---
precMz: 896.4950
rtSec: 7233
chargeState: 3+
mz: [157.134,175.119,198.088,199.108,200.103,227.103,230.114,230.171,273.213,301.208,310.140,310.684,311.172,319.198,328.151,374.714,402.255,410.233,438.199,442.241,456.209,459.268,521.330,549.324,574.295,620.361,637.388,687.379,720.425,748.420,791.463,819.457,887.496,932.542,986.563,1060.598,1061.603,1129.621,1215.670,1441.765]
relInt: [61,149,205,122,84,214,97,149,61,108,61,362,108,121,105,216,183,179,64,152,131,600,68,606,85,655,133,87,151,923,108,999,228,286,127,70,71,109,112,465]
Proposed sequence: (tmt)-ATFAQALQSVPETQVSILDNGLR
Conf.: 0.99
Modified residues: a TMT 6/10/11-plex tag on the N-terminus
Elemental formula: C115[13C]4H196N31[15N]O38
Calculated monoisotopic mass: 2686.4493 Da
Precursor mass error: +5.2 ppm
Matched intensity: 84%
Source protein: Cytochrome b-c1 complex subunit 1, mitochondrial (Uqcrc1, Q9CZ13)
Position in protein: 36-58
Neutral mass: 2686.463 Da
Peptide ends: one end was not made by the enzyme
Residues whose order the peaks leave open: S9-V10, P11-E12, T13-Q14, S16-I17, N20-L22
Ion assignments: 175.119 y1; 459.268 y4; 574.295 y5; 687.379 y6; 887.496 y8; 986.563 y9; 1215.670 y11; 1441.765 y13; 301.208 b1; 402.255 b2; 549.324 b3; 620.361 b4; 748.420 b5; 819.457 b6; 932.542 b7; 1060.598 b8; 442.241 y4-17; 1129.621 b9-18; 273.213 a1; 521.330 a3; 720.425 a5; 791.463 a6; 199.108 int. PE-28; 200.103 int. AQ; 227.103 int. PE; 230.114 int. TQ; 310.140 int. PET-18; 328.151 int. PET; 456.209 int. PETQ; 230.171 intact tag; 1061.603 b8+i

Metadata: The sample was obtained from Mus musculus. Sample details: material: spinal cord, Triton X-100 insoluble fraction; extract: 0.5% Triton X-100 insoluble fraction. Digest: trypsin. Measurements were performed with Orbitrap Fusion Lumos as the instrument.